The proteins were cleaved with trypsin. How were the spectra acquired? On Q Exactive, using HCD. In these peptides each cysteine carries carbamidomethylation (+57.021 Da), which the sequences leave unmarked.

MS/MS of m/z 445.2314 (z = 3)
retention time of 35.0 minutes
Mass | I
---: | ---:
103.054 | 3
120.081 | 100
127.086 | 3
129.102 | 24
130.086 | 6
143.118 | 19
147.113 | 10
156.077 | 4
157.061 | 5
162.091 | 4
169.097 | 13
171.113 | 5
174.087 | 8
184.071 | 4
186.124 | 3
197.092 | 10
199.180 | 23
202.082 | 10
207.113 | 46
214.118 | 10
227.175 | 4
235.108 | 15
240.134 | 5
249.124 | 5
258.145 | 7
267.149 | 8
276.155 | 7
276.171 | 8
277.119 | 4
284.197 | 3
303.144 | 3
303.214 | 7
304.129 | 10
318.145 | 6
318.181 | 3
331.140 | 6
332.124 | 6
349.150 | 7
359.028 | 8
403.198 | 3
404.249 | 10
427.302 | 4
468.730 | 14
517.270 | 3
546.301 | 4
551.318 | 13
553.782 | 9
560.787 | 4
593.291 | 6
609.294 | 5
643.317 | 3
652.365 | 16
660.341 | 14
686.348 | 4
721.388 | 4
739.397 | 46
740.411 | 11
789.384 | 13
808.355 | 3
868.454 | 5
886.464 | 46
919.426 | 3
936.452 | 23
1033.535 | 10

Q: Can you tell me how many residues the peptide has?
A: Residues: 11.

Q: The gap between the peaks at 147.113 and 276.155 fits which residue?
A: The separation is 129.042, consistent with glutamate (E) at residue mass 129.043.

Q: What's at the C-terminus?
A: That is lysine (K).

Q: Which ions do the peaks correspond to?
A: 120.08 immonium F, 129.10 y1-H2O, 130.09 y1-NH3, 147.11 y1, 174.09 int. NS-CO, 184.07 int. NS-H2O, 186.12 a2, 197.09 b2-NH3, 202.08 int. NS, 207.11 int. SF-CO, 214.12 b2, 235.11 int. SF, 249.12 int. TF, 258.15 y2-H2O, 276.16 y2, 276.17 int. FK, 331.14 int. NSF-H2O, 349.15 int. NSF, 404.25 y3, 517.27 y8^2, 551.32 y4, 560.79 y9^2, 609.29 y10-NH3^2, 652.37 y5, 721.39 y6-H2O, 739.40 y6, 868.45 y7-H2O, 886.46 y7, 1033.54 y8

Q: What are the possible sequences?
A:
- VNSFFSTFKEK (99%)
Likely also present: LLGIFENQDRK (3+), giving 227.18 b2, 284.20 b3, 303.21 y2, 546.30 y4, 660.34 y5, 789.38 y6, 936.45 y7